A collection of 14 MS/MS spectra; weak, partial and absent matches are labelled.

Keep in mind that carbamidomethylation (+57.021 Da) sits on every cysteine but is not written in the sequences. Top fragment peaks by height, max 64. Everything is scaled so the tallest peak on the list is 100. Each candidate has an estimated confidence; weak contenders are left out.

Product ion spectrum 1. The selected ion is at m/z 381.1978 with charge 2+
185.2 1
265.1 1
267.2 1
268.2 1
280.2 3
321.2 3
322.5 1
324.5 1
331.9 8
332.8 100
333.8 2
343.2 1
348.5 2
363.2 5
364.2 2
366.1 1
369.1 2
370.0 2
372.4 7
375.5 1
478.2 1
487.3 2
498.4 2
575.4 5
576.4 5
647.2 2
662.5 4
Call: unknown

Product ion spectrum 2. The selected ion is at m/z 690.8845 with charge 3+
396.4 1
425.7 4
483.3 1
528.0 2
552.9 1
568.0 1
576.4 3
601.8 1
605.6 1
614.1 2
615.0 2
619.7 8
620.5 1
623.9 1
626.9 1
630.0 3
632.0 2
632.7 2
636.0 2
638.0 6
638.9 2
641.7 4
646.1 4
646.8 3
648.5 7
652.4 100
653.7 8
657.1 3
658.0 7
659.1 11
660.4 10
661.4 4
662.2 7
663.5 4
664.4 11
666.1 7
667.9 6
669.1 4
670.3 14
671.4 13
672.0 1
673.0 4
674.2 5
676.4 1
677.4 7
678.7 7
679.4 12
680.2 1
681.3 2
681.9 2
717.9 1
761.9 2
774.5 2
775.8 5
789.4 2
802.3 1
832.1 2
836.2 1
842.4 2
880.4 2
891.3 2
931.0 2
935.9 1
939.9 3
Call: no confident match

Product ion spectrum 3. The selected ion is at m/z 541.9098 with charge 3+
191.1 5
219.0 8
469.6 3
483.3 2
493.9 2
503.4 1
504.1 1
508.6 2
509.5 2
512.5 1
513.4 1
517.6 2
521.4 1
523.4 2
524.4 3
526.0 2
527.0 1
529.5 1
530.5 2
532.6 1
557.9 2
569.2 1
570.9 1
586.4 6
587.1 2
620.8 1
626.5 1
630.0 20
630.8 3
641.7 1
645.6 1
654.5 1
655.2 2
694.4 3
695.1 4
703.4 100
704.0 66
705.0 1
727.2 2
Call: SMFSGFTETPKS[Phospho]PK (medium) or SMFSGFTET[Phospho]PKSPK (very low)
Matched peaks under the best match:
191.1 5 a2
219.0 8 b2
469.6 3 ?
483.3 2 ?
493.9 2 ?
503.4 1 ?
504.1 1 ?
508.6 2 ?
509.5 2 ?
512.5 1 ?
513.4 1 ?
517.6 2 ?
521.4 1 ?
523.4 2 ?
524.4 3 ?
526.0 2 ?
527.0 1 ?
529.5 1 ?
530.5 2 ?
532.6 1 ?
557.9 2 ?
569.2 1 ?
570.9 1 ?
586.4 6 y10 2+
587.1 2 ?
620.8 1 ?
626.5 1 ?
630.0 20 y11 2+
630.8 3 ?
641.7 1 ?
645.6 1 ?
654.5 1 ?
655.2 2 ?
694.4 3 y12-H2O 2+
695.1 4 ?
703.4 100 y12 2+
704.0 66 ?
705.0 1 ?
727.2 2 ?

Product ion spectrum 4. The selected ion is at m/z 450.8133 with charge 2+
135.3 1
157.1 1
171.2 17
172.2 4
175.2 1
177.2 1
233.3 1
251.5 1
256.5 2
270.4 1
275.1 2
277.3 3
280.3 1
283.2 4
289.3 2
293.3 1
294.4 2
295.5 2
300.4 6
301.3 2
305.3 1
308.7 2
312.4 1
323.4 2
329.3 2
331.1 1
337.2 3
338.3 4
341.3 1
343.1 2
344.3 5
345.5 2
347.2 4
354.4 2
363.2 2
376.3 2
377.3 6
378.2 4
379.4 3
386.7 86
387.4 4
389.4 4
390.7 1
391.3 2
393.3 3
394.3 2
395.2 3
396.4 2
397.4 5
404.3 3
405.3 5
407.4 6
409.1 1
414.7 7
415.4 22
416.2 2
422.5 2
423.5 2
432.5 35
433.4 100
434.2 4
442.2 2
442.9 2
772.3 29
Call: unidentified

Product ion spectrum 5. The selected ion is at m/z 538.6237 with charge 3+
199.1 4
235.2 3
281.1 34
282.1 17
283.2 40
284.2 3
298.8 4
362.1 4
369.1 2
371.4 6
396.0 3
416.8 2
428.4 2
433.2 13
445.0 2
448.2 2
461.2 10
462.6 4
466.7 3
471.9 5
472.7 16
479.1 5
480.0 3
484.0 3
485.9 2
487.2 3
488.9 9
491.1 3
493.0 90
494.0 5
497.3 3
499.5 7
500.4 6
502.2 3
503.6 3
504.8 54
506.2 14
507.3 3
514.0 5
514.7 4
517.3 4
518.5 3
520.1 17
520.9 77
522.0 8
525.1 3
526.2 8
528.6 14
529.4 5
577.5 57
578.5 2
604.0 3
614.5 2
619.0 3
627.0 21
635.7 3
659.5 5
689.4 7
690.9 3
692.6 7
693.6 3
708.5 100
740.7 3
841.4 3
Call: VVYVAPPRPPS[Phospho]PVR (low)
Matched peaks:
199.1 4 b2
235.2 3 ?
281.1 34 ?
282.1 17 ?
283.2 40 ?
284.2 3 ?
298.8 4 ?
362.1 4 b3
369.1 2 ?
371.4 6 y3
396.0 3 ?
416.8 2 ?
428.4 2 ?
433.2 13 ?
445.0 2 ?
448.2 2 ?
461.2 10 b4
462.6 4 ?
466.7 3 ?
471.9 5 ?
472.7 16 y12 3+
479.1 5 ?
480.0 3 ?
484.0 3 ?
485.9 2 ?
487.2 3 ?
488.9 9 ?
491.1 3 ?
493.0 90 y9-H3PO4 2+ or y8 2+
494.0 5 ?
497.3 3 ?
499.5 7 ?
500.4 6 ?
502.2 3 ?
503.6 3 ?
504.8 54 ?
506.2 14 prec-H3PO4 3+
507.3 3 ?
514.0 5 ?
514.7 4 ?
517.3 4 ?
518.5 3 ?
520.1 17 y4-H2O
520.9 77 ?
522.0 8 ?
525.1 3 ?
526.2 8 ?
528.6 14 y10-H3PO4 2+
529.4 5 ?
577.5 57 y10 2+
578.5 2 ?
604.0 3 ?
614.5 2 ?
619.0 3 ?
627.0 21 y11 2+
635.7 3 ?
659.5 5 ?
689.4 7 ?
690.9 3 ?
692.6 7 ?
693.6 3 ?
708.5 100 y12 2+
740.7 3 ?
841.4 3 ?

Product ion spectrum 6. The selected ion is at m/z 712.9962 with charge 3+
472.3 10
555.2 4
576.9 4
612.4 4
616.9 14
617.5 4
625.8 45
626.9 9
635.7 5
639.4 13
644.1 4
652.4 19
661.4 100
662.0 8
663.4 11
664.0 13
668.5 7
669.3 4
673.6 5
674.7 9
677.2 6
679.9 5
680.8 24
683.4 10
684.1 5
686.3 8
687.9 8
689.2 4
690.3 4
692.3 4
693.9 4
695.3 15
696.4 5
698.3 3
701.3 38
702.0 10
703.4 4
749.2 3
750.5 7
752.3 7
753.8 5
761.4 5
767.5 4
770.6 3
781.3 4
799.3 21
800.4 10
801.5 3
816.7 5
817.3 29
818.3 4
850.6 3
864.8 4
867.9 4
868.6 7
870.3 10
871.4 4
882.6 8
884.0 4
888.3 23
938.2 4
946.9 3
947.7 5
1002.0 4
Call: none found

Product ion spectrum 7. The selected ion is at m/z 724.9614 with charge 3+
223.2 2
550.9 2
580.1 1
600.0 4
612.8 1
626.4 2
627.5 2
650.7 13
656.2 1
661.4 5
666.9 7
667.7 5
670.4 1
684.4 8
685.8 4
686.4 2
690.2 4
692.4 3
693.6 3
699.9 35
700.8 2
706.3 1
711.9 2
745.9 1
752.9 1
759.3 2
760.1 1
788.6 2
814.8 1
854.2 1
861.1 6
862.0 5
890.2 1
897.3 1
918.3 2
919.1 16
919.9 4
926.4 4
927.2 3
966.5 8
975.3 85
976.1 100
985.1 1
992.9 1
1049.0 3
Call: no confident match

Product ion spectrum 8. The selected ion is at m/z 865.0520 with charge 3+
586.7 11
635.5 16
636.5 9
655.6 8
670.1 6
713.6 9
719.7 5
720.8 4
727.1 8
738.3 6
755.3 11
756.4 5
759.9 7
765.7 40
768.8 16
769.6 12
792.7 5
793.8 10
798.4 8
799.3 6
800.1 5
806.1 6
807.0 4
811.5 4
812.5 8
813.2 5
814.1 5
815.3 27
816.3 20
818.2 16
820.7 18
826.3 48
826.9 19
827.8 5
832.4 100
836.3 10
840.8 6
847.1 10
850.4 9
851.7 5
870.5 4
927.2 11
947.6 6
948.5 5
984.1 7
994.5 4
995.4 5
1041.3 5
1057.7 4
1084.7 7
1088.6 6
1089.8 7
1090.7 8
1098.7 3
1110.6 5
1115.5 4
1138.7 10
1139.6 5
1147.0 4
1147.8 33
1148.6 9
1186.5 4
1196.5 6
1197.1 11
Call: none found

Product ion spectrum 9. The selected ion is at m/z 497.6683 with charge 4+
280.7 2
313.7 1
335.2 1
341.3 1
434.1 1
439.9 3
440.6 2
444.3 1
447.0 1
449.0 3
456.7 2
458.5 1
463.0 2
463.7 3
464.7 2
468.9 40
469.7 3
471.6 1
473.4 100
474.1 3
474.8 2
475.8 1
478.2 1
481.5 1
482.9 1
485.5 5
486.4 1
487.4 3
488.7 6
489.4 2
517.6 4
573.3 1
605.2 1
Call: unassigned

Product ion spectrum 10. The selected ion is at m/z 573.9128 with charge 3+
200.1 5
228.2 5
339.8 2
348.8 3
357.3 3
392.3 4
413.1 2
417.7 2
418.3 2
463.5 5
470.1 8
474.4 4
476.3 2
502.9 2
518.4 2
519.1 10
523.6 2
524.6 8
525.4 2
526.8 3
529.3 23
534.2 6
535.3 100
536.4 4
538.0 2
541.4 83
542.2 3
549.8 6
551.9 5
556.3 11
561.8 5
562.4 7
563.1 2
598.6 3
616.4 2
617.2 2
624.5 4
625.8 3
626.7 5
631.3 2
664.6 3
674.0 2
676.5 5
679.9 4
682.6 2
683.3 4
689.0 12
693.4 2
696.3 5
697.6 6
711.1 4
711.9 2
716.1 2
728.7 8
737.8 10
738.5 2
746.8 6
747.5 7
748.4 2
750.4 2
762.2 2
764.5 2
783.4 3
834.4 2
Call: NLEIVNS[Phospho]SSPSS[Phospho]PTK (low) or NLEIVNSS[Phospho]SPSS[Phospho]PTK (very low) or NLEIVNS[Phospho]SSPS[Phospho]SPTK (very low) or NLEIVNSSS[Phospho]PSS[Phospho]PTK (very low)
Matched peaks under the best match:
200.1 5 a2
228.2 5 b2
339.8 2 ?
348.8 3 ?
357.3 3 ?
392.3 4 y7 2+
413.1 2 ?
417.7 2 ?
418.3 2 ?
463.5 5 ?
470.1 8 ?
474.4 4 ?
476.3 2 ?
502.9 2 ?
518.4 2 ?
519.1 10 y9 2+
523.6 2 ?
524.6 8 ?
525.4 2 ?
526.8 3 ?
529.3 23 ?
534.2 6 ?
535.3 100 ?
536.4 4 ?
538.0 2 ?
541.4 83 prec-H3PO4 3+
542.2 3 ?
549.8 6 ?
551.9 5 ?
556.3 11 ?
561.8 5 ?
562.4 7 ?
563.1 2 ?
598.6 3 ?
616.4 2 ?
617.2 2 ?
624.5 4 ?
625.8 3 ?
626.7 5 ?
631.3 2 ?
664.6 3 ?
674.0 2 ?
676.5 5 ?
679.9 4 ?
682.6 2 ?
683.3 4 b6
689.0 12 ?
693.4 2 ?
696.3 5 y6
697.6 6 ?
711.1 4 ?
711.9 2 ?
716.1 2 ?
728.7 8 ?
737.8 10 y13-H2O 2+
738.5 2 ?
746.8 6 y13 2+
747.5 7 ?
748.4 2 ?
750.4 2 ?
762.2 2 ?
764.5 2 ?
783.4 3 y7
834.4 2 ?

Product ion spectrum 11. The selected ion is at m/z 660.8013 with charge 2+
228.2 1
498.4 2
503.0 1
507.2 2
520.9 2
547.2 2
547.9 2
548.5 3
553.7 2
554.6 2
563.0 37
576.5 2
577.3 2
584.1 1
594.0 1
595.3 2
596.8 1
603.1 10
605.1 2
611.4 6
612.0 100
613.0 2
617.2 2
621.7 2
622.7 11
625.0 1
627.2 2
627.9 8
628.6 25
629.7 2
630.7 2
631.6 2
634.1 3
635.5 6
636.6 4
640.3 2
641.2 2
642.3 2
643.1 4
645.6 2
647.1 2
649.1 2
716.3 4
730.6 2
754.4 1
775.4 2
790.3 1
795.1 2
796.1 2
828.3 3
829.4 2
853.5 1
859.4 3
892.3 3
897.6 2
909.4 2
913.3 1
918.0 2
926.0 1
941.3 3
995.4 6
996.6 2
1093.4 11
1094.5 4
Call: KVPS[Phospho]LSSLS[Phospho]SR (very low) or KVPS[Phospho]LSSLSS[Phospho]R (very low) or KVPS[Phospho]LSS[Phospho]LSSR (very low) or KVPSLSS[Phospho]LS[Phospho]SR (very low)
Matched peaks under the best match:
228.2 1 ?
498.4 2 ?
503.0 1 ?
507.2 2 b5-H3PO4
520.9 2 ?
547.2 2 y9 2+
547.9 2 ?
548.5 3 ?
553.7 2 ?
554.6 2 ?
563.0 37 ?
576.5 2 ?
577.3 2 ?
584.1 1 ?
594.0 1 ?
595.3 2 ?
596.8 1 ?
603.1 10 ?
605.1 2 b5
611.4 6 y5-H2O
612.0 100 prec-H3PO4 2+
613.0 2 ?
617.2 2 ?
621.7 2 ?
622.7 11 ?
625.0 1 ?
627.2 2 ?
627.9 8 ?
628.6 25 ?
629.7 2 ?
630.7 2 ?
631.6 2 ?
634.1 3 ?
635.5 6 ?
636.6 4 ?
640.3 2 ?
641.2 2 ?
642.3 2 ?
643.1 4 ?
645.6 2 ?
647.1 2 ?
649.1 2 ?
716.3 4 y6
730.6 2 ?
754.4 1 ?
775.4 2 ?
790.3 1 ?
795.1 2 ?
796.1 2 ?
828.3 3 ?
829.4 2 ?
853.5 1 ?
859.4 3 ?
892.3 3 b8
897.6 2 ?
909.4 2 ?
913.3 1 ?
918.0 2 ?
926.0 1 ?
941.3 3 ?
995.4 6 y9-H3PO4
996.6 2 y9-H3PO4 isotope
1093.4 11 y9
1094.5 4 ?

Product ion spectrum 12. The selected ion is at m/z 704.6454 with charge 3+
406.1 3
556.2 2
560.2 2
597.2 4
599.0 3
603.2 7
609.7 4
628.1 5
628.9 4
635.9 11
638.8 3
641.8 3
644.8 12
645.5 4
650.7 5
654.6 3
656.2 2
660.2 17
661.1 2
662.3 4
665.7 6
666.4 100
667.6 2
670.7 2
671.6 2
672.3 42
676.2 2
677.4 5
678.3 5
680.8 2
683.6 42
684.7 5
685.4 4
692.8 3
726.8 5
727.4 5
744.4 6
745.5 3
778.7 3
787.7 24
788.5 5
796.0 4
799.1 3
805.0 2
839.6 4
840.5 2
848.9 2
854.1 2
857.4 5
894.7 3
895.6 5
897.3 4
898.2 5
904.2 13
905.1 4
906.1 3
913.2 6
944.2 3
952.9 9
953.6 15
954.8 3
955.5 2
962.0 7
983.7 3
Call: [Acetyl]-M[Oxidation]ESSS[Phospho]PHHSHIVEVNVGK (medium) or [Acetyl]-M[Oxidation]ESS[Phospho]SPHHSHIVEVNVGK (very low)
Matched peaks under the best match:
406.1 3 b3
556.2 2 ?
560.2 2 ?
597.2 4 ?
599.0 3 ?
603.2 7 ?
609.7 4 ?
628.1 5 ?
628.9 4 ?
635.9 11 b11-H3PO4 2+ or y17-H2O 3+
638.8 3 ?
641.8 3 ?
644.8 12 ?
645.5 4 ?
650.7 5 ?
654.6 3 ?
656.2 2 ?
660.2 17 b5
661.1 2 b5 isotope
662.3 4 ?
665.7 6 ?
666.4 100 ?
667.6 2 ?
670.7 2 ?
671.6 2 ?
672.3 42 prec-H3PO4 3+
676.2 2 ?
677.4 5 ?
678.3 5 ?
680.8 2 ?
683.6 42 ?
684.7 5 ?
685.4 4 ?
692.8 3 ?
726.8 5 ?
727.4 5 ?
744.4 6 y7
745.5 3 y7 isotope
778.7 3 ?
787.7 24 ?
788.5 5 ?
796.0 4 ?
799.1 3 ?
805.0 2 ?
839.6 4 ?
840.5 2 ?
848.9 2 ?
854.1 2 ?
857.4 5 y8
894.7 3 ?
895.6 5 ?
897.3 4 ?
898.2 5 ?
904.2 13 ?
905.1 4 ?
906.1 3 ?
913.2 6 ?
944.2 3 ?
952.9 9 y17-H2O 2+
953.6 15 ?
954.8 3 ?
955.5 2 ?
962.0 7 ?
983.7 3 ?

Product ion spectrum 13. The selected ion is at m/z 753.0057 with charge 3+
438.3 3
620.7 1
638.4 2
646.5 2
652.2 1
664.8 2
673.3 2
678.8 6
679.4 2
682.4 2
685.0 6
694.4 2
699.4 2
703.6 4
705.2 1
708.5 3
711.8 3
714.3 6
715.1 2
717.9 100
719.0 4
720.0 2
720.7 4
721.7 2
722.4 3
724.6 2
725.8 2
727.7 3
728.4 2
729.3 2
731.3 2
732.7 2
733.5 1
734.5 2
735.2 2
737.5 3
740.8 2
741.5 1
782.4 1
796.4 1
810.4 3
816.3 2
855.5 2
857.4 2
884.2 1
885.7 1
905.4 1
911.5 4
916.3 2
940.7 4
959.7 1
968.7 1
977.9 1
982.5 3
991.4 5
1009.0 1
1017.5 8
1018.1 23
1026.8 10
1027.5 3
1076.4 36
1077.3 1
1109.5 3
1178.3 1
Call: VGPAISLSADPTS[Phospho]PTS[Phospho]PAATAVS (medium) or VGPAISLSADPTS[Phospho]PT[Phospho]SPAATAVS (very low) or VGPAISLSADPT[Phospho]S[Phospho]PTSPAATAVS (very low)
Matched peaks under the best match:
438.3 3 b5
620.7 1 ?
638.4 2 ?
646.5 2 ?
652.2 1 ?
664.8 2 ?
673.3 2 ?
678.8 6 ?
679.4 2 ?
682.4 2 ?
685.0 6 ?
694.4 2 ?
699.4 2 ?
703.6 4 ?
705.2 1 ?
708.5 3 ?
711.8 3 ?
714.3 6 ?
715.1 2 ?
717.9 100 ?
719.0 4 ?
720.0 2 ?
720.7 4 ?
721.7 2 ?
722.4 3 ?
724.6 2 ?
725.8 2 ?
727.7 3 ?
728.4 2 ?
729.3 2 ?
731.3 2 ?
732.7 2 ?
733.5 1 ?
734.5 2 ?
735.2 2 ?
737.5 3 ?
740.8 2 ?
741.5 1 ?
782.4 1 ?
796.4 1 ?
810.4 3 ?
816.3 2 ?
855.5 2 ?
857.4 2 ?
884.2 1 ?
885.7 1 ?
905.4 1 ?
911.5 4 b10
916.3 2 ?
940.7 4 ?
959.7 1 ?
968.7 1 ?
977.9 1 ?
982.5 3 b20-H2O 2+
991.4 5 b20 2+
1009.0 1 ?
1017.5 8 ?
1018.1 23 b21-H2O 2+
1026.8 10 b21 2+
1027.5 3 ?
1076.4 36 b22 2+
1077.3 1 ?
1109.5 3 b12
1178.3 1 ?

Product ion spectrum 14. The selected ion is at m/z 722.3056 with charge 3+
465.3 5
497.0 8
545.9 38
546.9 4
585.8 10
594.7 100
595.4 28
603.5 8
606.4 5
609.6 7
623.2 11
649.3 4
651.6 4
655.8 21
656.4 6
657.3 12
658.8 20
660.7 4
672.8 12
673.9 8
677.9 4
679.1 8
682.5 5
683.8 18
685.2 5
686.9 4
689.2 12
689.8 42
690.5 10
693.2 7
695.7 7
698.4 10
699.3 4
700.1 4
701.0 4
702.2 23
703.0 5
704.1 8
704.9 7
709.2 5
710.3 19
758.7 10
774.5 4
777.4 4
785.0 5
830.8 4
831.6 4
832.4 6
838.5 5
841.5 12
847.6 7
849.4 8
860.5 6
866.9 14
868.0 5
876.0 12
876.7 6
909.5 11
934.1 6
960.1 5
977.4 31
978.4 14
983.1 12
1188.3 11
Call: LSFGDESLKPPPS[Phospho]PGSM[Oxidation]S[Phospho]R (low) or LSFGDESLKPPPS[Phospho]PGS[Phospho]M[Oxidation]SR (low) or LSFGDESLKPPPSPGS[Phospho]M[Oxidation]S[Phospho]R (very low)
Matched peaks under the best match:
465.3 5 ?
497.0 8 ?
545.9 38 y10-H3PO4 2+ or y9 2+
546.9 4 ?
585.8 10 ?
594.7 100 y10 2+
595.4 28 ?
603.5 8 ?
606.4 5 ?
609.6 7 ?
623.2 11 ?
649.3 4 b6
651.6 4 ?
655.8 21 y17 3+
656.4 6 ?
657.3 12 ?
658.8 20 y11 2+
660.7 4 ?
672.8 12 ?
673.9 8 ?
677.9 4 ?
679.1 8 ?
682.5 5 ?
683.8 18 ?
685.2 5 ?
686.9 4 ?
689.2 12 ?
689.8 42 prec-H3PO4 3+
690.5 10 ?
693.2 7 ?
695.7 7 ?
698.4 10 ?
699.3 4 ?
700.1 4 ?
701.0 4 ?
702.2 23 ?
703.0 5 ?
704.1 8 ?
704.9 7 ?
709.2 5 ?
710.3 19 ?
758.7 10 y13 2+
774.5 4 y14-H3PO4 2+
777.4 4 ?
785.0 5 ?
830.8 4 ?
831.6 4 ?
832.4 6 ?
838.5 5 ?
841.5 12 ?
847.6 7 ?
849.4 8 b8
860.5 6 y16-H3PO4 2+
866.9 14 ?
868.0 5 ?
876.0 12 ?
876.7 6 ?
909.5 11 y16 2+
934.1 6 y17-H3PO4 2+
960.1 5 ?
977.4 31 b9 or y18-H3PO4 2+
978.4 14 ?
983.1 12 y17 2+
1188.3 11 y10

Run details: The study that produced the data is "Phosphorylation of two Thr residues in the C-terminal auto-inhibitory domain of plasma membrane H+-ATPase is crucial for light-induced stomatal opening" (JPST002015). The material is from Arabidopsis thaliana. The peptides come from proteins digested with trypsin. Acquisition instrument: LTQ Orbitrap. Fragment m/z values are accurate only to about 0.5.